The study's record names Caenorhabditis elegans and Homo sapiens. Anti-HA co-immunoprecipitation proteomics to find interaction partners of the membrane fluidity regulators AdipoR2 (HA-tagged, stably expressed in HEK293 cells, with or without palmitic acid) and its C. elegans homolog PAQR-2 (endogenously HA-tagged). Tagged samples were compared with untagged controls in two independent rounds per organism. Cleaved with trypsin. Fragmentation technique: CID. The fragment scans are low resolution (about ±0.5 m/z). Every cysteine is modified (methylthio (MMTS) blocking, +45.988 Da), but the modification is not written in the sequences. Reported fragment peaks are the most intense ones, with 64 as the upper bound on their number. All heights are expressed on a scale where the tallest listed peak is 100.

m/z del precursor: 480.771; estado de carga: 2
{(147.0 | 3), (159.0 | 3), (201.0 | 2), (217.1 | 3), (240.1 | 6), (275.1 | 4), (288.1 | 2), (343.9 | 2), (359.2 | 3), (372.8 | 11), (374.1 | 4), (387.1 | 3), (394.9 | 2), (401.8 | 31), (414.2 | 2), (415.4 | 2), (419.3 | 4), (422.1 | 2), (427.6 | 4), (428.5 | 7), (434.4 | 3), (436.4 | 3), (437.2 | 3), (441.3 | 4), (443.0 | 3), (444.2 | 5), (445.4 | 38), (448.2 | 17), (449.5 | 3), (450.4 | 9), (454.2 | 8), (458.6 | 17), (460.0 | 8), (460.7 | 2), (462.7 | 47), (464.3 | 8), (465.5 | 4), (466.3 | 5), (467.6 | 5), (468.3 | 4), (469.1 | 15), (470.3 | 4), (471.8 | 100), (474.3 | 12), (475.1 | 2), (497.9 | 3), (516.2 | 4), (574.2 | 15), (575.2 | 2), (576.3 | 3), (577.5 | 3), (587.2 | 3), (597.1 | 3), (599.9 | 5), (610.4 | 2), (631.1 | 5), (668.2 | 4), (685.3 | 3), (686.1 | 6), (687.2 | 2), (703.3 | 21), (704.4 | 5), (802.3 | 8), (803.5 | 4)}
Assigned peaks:
471.8 precursor-H2O(2+)
445.4 y_8(2+) or y_4
401.8 y_7(2+)
703.3 y_6
574.2 y_5
802.3 y_7
686.1 b_7
240.1 b_3-H2O
704.4 y_6+i
374.1 y_3
668.2 b_7-H2O
275.1 y_2
516.2 b_5
803.5 y_7+i
147.0 y_1
587.2 b_6
387.1 b_4
685.3 y_6-H2O
159.0 b_2
575.2 y_5+i
687.2 b_7+i
Assignment: ASVEEAVKK
P(correct): 99%
Also possible: none close
Elemental formula: C41H73N11O15
Monoisotopic mass: 959.5288 Da
Matched intensity: 51%
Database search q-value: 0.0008
Source protein: Hydroxysteroid dehydrogenase-like protein 2 (dhs-6, Q09979)
Residues whose order the peaks leave open: A1-S2